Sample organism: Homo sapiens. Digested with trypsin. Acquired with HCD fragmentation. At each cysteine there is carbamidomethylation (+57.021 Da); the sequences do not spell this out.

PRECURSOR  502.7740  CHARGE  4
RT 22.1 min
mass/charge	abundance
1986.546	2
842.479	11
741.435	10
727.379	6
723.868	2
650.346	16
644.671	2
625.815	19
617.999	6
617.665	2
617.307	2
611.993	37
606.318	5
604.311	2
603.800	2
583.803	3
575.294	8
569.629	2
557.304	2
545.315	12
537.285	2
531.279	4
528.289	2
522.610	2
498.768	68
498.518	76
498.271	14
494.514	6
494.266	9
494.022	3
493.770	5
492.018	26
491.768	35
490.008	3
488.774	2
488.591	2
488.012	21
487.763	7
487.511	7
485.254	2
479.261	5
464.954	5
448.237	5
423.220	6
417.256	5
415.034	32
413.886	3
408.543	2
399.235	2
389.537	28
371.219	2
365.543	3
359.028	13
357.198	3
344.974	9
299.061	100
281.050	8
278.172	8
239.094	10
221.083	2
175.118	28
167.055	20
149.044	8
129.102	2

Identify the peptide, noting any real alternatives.
RLERPQDRDTPVQNKR
Confidence: 99%

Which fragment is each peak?
* 175.118 = y1+
* 278.172 = b4++
* 371.219 = y6++
* 389.537 = b9+++
* 399.235 = b3+
* 417.256 = y3+
* 423.220 = b10+++
* 448.237 = b7++
* 479.261 = y8++
* 485.254 = y12+++
* 488.591 = b12+++
* 498.271 = parent-H2O++++
* 498.518 = parent-NH3++++
* 498.768 = parent-NH3++++ iso1
* 528.289 = y4-NH3+
* 531.279 = b13+++
* 537.285 = y13+++
* 545.315 = y4+
* 557.304 = y9++
* 575.294 = b9-NH3++
* 583.803 = b9++
* 611.993 = b15+++
* 617.999 = y15+++
* 625.815 = b10-NH3++
* 723.868 = b12-NH3++
* 727.379 = y12++
* 741.435 = y6+
* 842.479 = y7+

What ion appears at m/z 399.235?
At m/z 399.235 the ion is b3+, which denotes the first 3 residues (RLE), charge 1+.

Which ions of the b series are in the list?
b3, b4, b7, b9, b10, b12, b13 and b15.

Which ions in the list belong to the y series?
y1, y3, y4, y6, y7, y8, y9, y12, y13 and y15.